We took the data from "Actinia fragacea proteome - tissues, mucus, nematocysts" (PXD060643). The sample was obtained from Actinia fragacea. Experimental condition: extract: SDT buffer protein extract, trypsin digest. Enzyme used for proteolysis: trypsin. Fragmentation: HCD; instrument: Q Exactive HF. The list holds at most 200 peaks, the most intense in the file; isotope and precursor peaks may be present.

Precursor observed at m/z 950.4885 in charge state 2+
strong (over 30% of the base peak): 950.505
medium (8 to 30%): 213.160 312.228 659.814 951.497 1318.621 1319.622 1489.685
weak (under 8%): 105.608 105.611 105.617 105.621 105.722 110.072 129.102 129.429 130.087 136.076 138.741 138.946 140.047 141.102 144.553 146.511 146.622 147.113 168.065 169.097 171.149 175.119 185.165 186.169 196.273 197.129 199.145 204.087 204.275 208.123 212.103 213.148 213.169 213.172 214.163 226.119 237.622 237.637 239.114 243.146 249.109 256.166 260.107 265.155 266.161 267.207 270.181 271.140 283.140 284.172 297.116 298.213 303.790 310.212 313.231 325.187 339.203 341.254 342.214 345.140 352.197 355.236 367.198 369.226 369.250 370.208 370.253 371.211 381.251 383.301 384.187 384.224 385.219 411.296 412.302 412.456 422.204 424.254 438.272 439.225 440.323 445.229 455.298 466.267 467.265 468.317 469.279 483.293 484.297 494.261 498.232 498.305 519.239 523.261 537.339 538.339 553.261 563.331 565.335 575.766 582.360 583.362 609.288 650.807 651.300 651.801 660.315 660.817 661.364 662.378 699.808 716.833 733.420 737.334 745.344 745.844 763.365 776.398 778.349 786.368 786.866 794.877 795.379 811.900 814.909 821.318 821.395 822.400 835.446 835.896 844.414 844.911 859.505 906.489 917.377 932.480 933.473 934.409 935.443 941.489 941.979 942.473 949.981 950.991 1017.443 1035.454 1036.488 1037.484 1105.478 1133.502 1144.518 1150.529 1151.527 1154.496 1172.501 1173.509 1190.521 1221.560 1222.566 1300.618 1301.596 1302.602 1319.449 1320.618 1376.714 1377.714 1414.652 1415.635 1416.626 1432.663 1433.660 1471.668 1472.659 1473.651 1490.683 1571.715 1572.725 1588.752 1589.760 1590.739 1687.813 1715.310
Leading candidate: VLVVGNPANTNC(cam)YITHK (probable)
Mods: carbamidomethylation on C12
Formula: C83H134N24O25S
Mass error: -2.5 ppm
Backbone bonds with an ion: 15 of 16
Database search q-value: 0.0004
Protein: Malate dehydrogenase (LOC116288374, A0A6P8HEL0)
Location: 126-142
Stretches of unproven order: V1-L2
Ions assigned: 213.160 (b2); 1318.621 (y11); 312.228 (b3); 1319.622 (y11+i); 1489.685 (y13); 659.814 (y11^2); 1490.683 (y13+i); 185.165 (a2); 385.219 (y3); 660.315 (y11^2+i); 1150.529 (y9); 1588.752 (y14); 1036.488 (y8); 369.250 (int LVVG); 1301.596 (y11-NH3); 1432.663 (y12); 284.172 (y2); 565.335 (b6-NH3); 1221.560 (y10); 935.443 (y7); 1300.618 (y11-H2O); 1472.659 (y13-NH3); 271.140 (int VGN); 786.368 (y14-NH3^2); 313.231 (b3+i); 370.208 (int VVGN); 1589.760 (y14+i); 651.300 (y11-NH3^2); 171.149 (int VV-CO); 199.145 (int VV); 498.305 (y4); 169.097 (int PA); 794.877 (y14^2); 1151.527 (y9+i); 1433.660 (y12+i); 661.364 (y5); 1222.566 (y10+i); 795.379 (y14^2+i); 352.197 (int ITH); 383.301 (a4); 1133.502 (y9-NH3); 716.833 (y12^2); 582.360 (b6); 256.166 (int VVG); 1473.651 (y13-NH3+i); 650.807 (y11-H2O^2); 239.114 (int TH); 745.844 (y13^2+i); 214.163 (b2+i); 1320.618 (y11+2i); 942.473 (p-NH3^2+i); 821.395 (y6); 110.072 (imm H); 411.296 (b4); 1415.635 (y12-NH3); 1037.484 (y8+i); 844.911 (y15^2+i); 745.344 (y13^2); 468.317 (b5); 660.817 (y11^2+2i); 835.896 (y15-NH3^2); 1302.602 (y11-NH3+i); 651.801 (y11-NH3^2+i); 1571.715 (y14-NH3); 141.102 (int PA-CO); 941.979 (p-NH3^2); 786.866 (y14-NH3^2+i); 283.140 (int NPA); 129.102 (y1-H2O); 844.414 (y15^2); 440.323 (a5); 1572.725 (y14-NH3+i); 266.161 (y2-H2O); 733.420 (b8-NH3); 1687.813 (y15); 822.400 (y6+i); 575.766 (y9^2); 941.489 (p-H2O^2); 583.362 (b6+i); 147.113 (y1); 1471.668 (y13-H2O); 371.211 (int VVGN+i); 212.103 (int NP); 136.076 (imm Y); 1416.626 (y12-NH3+i); 186.169 (a2+i); 1414.652 (y12-H2O); 384.187 (int PANT); 498.232 (int PANTN); 412.302 (b4+i); 370.253 (int LVVG+i); 130.087 (y1-NH3)